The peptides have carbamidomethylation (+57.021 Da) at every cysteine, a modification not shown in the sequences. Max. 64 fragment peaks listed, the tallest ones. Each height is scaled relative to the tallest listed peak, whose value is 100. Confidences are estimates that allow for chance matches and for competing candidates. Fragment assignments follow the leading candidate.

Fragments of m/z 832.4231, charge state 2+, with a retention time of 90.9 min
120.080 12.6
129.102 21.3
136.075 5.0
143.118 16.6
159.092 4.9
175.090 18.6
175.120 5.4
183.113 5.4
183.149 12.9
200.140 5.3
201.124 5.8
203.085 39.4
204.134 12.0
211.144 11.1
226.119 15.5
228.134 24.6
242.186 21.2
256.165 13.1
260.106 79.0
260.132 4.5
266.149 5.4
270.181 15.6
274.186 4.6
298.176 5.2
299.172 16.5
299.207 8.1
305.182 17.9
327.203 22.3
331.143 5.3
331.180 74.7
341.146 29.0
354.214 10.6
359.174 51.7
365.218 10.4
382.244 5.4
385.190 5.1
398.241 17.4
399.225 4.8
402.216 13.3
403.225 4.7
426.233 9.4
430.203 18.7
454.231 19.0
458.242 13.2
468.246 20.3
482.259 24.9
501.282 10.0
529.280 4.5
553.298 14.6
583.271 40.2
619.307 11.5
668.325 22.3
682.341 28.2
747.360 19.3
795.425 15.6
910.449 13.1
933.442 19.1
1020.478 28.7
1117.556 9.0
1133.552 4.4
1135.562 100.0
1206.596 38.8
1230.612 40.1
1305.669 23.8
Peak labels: no ion series assigned
Sequence: unassigned

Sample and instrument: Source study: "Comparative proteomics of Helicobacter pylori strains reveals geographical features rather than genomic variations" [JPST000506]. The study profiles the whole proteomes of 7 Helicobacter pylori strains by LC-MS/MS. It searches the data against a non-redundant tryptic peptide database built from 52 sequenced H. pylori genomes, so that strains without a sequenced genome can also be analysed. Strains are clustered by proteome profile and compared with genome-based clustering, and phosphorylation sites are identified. Sample details: organism: Helicobacter pylori. The proteins were cleaved with trypsin.